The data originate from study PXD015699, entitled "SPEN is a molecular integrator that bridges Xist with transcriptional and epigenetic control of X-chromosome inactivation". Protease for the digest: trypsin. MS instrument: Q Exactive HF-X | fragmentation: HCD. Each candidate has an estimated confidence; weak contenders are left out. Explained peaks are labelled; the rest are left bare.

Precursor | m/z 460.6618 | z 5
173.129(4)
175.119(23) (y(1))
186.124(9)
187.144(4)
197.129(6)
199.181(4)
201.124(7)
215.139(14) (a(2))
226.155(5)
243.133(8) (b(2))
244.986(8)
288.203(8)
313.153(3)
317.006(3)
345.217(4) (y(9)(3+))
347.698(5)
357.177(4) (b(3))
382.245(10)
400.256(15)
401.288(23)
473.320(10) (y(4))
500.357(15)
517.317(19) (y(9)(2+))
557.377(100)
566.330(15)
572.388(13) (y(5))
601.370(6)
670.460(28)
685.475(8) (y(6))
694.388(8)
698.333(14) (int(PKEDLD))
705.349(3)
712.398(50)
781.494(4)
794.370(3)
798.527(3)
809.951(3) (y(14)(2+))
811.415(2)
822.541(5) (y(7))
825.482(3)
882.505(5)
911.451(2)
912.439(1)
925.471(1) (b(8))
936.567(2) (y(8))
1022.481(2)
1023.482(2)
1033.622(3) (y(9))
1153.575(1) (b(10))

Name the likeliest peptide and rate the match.
#1 LENVPKEDLDLPNHLVGLKR	0.99